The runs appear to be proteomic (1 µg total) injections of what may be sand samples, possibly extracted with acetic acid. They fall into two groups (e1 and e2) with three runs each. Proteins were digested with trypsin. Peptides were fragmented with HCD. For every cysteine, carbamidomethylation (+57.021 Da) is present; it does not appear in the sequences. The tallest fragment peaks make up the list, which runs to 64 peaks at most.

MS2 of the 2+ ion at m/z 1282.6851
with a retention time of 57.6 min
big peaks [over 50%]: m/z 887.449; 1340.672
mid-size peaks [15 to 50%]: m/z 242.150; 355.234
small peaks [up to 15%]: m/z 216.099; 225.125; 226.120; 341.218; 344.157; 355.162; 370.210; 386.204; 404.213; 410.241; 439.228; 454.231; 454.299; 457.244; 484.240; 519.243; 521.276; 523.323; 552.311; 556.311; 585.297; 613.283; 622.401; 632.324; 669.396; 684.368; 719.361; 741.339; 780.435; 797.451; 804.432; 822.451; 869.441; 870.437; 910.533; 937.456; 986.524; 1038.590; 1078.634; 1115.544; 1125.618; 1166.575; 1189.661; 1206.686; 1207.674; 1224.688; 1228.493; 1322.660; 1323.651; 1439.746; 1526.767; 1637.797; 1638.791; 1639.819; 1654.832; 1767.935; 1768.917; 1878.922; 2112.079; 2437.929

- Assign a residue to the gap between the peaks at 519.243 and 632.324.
  The two peaks differ by 113.081; this matches leucine or isoleucine (L/I), residue mass 113.084.

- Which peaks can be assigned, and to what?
  - 1340.672: y12
- 887.449: y8
- 242.150: b2
- 355.234: b3
- 986.524: y9
- 719.361: y6
- 1526.767: y14
- 797.451: b7
- 910.533: b8
- 519.243: y4
- 454.231: int. VPQE
- 344.157: int. SQQ
- 669.396: b6
- 1206.686: b11-H2O
- 1323.651: y12-NH3
- 1439.746: y13
- 1322.660: y12-H2O
- 484.240: int. PASLD
- 1638.791: y15-NH3 isotope
- 355.162: int. PQE
- 454.299: b4
- 870.437: y8-NH3
- 869.441: y8-H2O
- 1038.590: b9
- 1654.832: y15
- 1637.797: y15-NH3
- 523.323: b5-H2O
- 216.099: int. SQ
- 1207.674: b11-NH3
- 457.244: int. SQQL
- 780.435: b7-NH3
- 632.324: y5
- 1767.935: y16
- 613.283: int. PASLDE
- 1224.688: b11
- 370.210: int. QQL
- 1878.922: y17-NH3
- 226.120: int. PQ
- 404.213: y3
- 225.125: b2-NH3
- 1125.618: b10
- 1115.544: y10
- 341.218: int. QLV
- 386.204: y3-H2O

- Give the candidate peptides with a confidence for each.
  LQLVSQQLQSVPQEVPASLDEQK, 99%

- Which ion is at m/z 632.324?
  m/z 632.324 is labelled y5, which refers to the last 5 residues (LDEQK), charge 1+.

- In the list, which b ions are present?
  b2, b3, b4, b6, b7, b8, b9, b10 and b11.

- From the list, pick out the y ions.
  y3, y4, y5, y6, y8, y9, y10, y12, y13, y14, y15 and y16.